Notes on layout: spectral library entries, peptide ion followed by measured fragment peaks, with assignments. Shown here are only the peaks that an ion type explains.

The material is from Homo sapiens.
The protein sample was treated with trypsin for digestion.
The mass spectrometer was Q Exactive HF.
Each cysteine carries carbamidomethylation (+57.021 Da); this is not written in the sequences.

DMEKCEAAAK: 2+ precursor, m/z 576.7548
<pre>
* 129.102	999 y1-H2O
* 130.087	324 y1-NH3
* 147.113	426 y1
* 200.140	53 y2-H2O
* 218.150	264 y2
* 219.080	477 a2
* 247.075	89 b2
* 289.191	62 y3
* 290.081	54 internal CE
* 361.117	230 internal CEA
* 389.199	78 y7++
* 432.156	60 internal CEAA
* 444.718	58 y8-H2O++
* 519.242	77 y9++
* 649.298	317 y6
* 777.386	107 y7
* 906.435	105 y8
</pre>
Confidence: very high

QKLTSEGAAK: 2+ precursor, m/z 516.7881
<pre>
* 101.071	36 a1
* 102.055	19 E immonium
* 129.102	999 y1-H2O
* 130.086	183 y1-NH3
* 147.113	204 y1
* 218.150	88 y2
* 239.150	258 b2-H2O
* 240.134	232 b2-NH3
* 346.208	102 y4
* 353.219	77 b3-NH3
* 475.253	22 y5
* 507.782	189 prec-H2O++
* 562.283	124 y6
* 663.333	244 y7
* 776.414	235 y8
* 797.410	31 b8-H2O
</pre>
Confidence: very high

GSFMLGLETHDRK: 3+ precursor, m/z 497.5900
<pre>
* 104.054	59 M immonium
* 110.072	254 H immonium
* 120.081	999 F immonium
* 129.103	526 y1-H2O
* 130.087	205 y1-NH3
* 145.060	63 b2
* 147.113	276 y1
* 217.137	201 internal ML-CO
* 245.130	43 internal ML
* 251.122	159 internal FM-CO
* 274.118	253 b3-H2O
* 279.117	57 internal FM
* 303.214	101 y2
* 478.251	337 y8++
* 525.785	53 y9-H2O++
* 534.793	408 y9++
* 600.312	158 y10++
* 656.347	84 y5
* 785.388	60 y6
* 955.493	207 y8
* 1068.577	50 y9
</pre>
Confidence: high